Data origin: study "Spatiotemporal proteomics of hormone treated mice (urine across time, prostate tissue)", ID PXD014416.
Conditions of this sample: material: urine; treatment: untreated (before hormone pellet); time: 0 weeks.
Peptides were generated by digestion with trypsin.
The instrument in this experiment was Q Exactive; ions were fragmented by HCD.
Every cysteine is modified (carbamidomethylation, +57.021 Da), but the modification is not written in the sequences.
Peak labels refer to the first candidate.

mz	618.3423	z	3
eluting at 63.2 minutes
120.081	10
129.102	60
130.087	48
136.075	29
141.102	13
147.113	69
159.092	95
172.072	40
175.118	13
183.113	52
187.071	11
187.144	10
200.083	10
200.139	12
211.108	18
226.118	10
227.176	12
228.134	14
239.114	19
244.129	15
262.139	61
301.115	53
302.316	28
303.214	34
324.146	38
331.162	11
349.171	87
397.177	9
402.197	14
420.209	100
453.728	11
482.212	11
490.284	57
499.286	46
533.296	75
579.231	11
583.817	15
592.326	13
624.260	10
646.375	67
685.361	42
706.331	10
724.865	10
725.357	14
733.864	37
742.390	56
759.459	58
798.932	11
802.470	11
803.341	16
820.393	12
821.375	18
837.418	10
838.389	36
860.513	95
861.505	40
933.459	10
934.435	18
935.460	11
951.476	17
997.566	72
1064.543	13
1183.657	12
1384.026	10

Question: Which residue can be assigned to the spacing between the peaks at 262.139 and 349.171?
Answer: Observed difference: 87.032. Matching residue: serine (S). Residue mass: 87.032.

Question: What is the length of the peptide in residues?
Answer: Number of residues: 16.

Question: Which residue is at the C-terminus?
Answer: Lysine, symbol K.

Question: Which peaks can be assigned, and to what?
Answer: [(147.11, "y1+ +K"), (262.14, "y2+ +D"), (349.17, "y3+ +S"), (420.21, "y4+ +A"), (533.30, "y5+ +L"), (646.38, "y6+ +I"), (759.46, "y7+ +I"), (860.51, "y8+ +T"), (997.57, "y9+ +H"), (499.29, "y9++"), (1183.66, "y10+ +W"), (592.33, "y10++"), (685.36, "y12++ +GE"), (742.39, "y13++ +N"), (798.93, "y14++ +I"), (129.10, "y1-H2O+"), (130.09, "y1-NH3+"), (244.13, "y2-H2O+"), (331.16, "y3-H2O+"), (402.20, "y4-H2O+"), (490.28, "y9-H2O++"), (583.82, "y10-NH3++"), (733.86, "y13-NH3++"), (172.07, "internal NG"), (187.07, "internal GE"), (200.14, "internal IN-CO"), (227.18, "internal II"), (228.13, "internal IN"), (239.11, "internal HT"), (301.12, "internal NGE"), (324.15, "internal WH"), (159.09, "immonium W")]

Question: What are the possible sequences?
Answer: QKINGEWHTIILASDK, probability 90%

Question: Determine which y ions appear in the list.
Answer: y1, y2, y3, y4, y5, y6, y7, y8, y9, y10, y12, y13 and y14.

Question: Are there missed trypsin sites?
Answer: Uncut after K2; total 1.

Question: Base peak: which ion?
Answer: m/z 420.209 is y4+: the last 4 residues (ASDK), charge 1+.